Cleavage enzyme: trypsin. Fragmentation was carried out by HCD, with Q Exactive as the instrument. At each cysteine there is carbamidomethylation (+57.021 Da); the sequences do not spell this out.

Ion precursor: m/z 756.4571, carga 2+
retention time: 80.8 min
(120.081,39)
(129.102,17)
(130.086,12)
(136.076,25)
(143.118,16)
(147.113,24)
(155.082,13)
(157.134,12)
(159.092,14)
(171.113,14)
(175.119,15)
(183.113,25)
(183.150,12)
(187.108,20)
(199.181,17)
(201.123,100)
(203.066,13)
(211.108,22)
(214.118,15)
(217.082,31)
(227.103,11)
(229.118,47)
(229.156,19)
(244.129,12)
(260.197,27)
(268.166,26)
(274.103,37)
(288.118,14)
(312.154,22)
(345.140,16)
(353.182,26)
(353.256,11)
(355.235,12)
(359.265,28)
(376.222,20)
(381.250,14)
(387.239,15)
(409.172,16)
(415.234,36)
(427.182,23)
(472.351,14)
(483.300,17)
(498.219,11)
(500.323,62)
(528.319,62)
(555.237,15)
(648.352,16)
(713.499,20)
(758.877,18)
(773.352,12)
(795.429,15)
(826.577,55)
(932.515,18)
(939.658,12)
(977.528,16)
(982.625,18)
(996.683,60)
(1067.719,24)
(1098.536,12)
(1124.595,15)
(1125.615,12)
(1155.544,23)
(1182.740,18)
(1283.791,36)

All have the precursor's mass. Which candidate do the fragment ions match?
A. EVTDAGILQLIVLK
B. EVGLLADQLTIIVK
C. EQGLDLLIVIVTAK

A, namely EVTDAGILQLIVLK. Number of matched b and y ions: 12 for A, 5 for B and 1 for C.

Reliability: 99%
Labelled peaks: 147.113 y1, 260.197 y2, 359.265 y3, 472.351 y4, 713.499 y6, 826.577 y7, 939.658 y8, 996.683 y9, 1067.719 y10, 1182.740 y11, 1283.791 y12, 229.118 b2, 129.102 y1-H2O, 130.086 y1-NH3, 211.108 b2-H2O, 312.154 b3-H2O, 427.182 b4-H2O, 498.219 b5-H2O, 555.237 b6-H2O, 201.123 a2, 288.118 int TDA, 345.140 int TDAG, 355.235 int ILQ